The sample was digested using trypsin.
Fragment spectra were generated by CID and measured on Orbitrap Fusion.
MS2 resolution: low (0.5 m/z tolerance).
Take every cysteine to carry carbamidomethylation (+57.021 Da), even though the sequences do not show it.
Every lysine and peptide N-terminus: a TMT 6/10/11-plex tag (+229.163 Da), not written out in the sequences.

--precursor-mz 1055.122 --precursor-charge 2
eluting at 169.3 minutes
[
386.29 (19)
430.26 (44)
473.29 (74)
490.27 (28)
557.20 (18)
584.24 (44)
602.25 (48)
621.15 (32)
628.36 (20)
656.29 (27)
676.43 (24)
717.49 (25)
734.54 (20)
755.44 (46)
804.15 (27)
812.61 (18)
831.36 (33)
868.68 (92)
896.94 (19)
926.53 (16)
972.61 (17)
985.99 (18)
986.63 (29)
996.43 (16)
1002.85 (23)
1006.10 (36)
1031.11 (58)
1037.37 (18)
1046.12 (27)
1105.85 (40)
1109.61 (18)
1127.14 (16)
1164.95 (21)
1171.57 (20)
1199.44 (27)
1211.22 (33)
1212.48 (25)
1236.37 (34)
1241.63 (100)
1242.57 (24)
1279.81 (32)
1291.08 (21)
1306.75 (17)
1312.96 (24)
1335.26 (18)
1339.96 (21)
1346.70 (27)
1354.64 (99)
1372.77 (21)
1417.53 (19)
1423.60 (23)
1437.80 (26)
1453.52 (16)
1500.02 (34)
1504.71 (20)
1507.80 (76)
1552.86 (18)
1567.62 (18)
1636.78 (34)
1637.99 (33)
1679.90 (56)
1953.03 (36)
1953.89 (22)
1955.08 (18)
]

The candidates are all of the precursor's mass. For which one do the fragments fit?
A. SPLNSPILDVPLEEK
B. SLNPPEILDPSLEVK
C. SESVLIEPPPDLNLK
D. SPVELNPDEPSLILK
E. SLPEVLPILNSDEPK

Candidate E: SLPEVLPILNSDEPK. Count of matched b and y ions: 3 for A, 7 for B, 2 for C, 7 for D and 17 for E.

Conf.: highly likely, 90%
Annotated peaks: 430.26 [b2] | 473.29 [y2] | 602.25 [y3] | 621.15 [y9++] | 628.36 [a4] | 656.29 [b4] | 717.49 [y4] | 755.44 [b5] | 804.15 [y5] | 868.68 [b6] | 896.94 [y14++] | 1046.12 [precursor-H2O++] | 1241.63 [y9] | 1242.57 [y9 13C] | 1354.64 [y10] | 1507.80 [b12] | 1636.78 [b13] | 1679.90 [y13]